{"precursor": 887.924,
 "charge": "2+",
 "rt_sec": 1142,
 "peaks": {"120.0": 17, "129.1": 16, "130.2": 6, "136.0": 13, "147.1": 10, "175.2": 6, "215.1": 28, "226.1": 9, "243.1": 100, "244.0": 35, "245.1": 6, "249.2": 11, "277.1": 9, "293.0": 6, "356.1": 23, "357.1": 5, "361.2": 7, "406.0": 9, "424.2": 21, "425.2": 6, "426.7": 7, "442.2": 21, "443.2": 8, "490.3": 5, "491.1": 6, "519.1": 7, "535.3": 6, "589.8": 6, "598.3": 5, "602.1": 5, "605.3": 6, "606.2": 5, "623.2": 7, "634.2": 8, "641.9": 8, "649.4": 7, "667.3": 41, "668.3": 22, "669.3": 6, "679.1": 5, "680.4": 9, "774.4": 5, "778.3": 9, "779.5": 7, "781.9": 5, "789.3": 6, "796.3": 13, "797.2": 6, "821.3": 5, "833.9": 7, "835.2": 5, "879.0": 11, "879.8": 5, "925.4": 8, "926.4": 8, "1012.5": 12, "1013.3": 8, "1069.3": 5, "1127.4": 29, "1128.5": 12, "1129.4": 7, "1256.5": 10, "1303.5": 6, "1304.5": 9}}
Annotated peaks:
243.1: b2
667.3: y6
1127.4: y10
215.1: a2
356.1: b3
668.3: y6 M+1
424.2: y4-H2O
442.2: y4
796.3: y7
136.0: immonium Y
1012.5: y9
1128.5: y10 M+1
879.0: precursor-H2O^2
147.1: y1
1256.5: y11
778.3: y7-H2O
226.1: y2-H2O
1013.3: y9 M+1
443.2: y4 M+1
925.4: y8
519.1: b4
649.4: y6-H2O
797.2: y7 M+1
491.1: a4
357.1: b3 M+1
Peptide matches:
- IEIYEDSEEPQPTPK, very strong
Modified residues: none | Elemental formula: C78H119N17O30 | Explained intensity: 59% | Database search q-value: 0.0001 | Protein: LD23835p (BubR1, Q7KN56) | Position in protein: 622-636 | Organism: Drosophila melanogaster | Measured neutral mass: 1773.833 Da

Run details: The study covers Drosophila melanogaster and Homo sapiens. Conditions of this sample: strain: S2. The protease used was trypsin. Instrument: Orbitrap Fusion. Fragment tolerance: 0.5 m/z.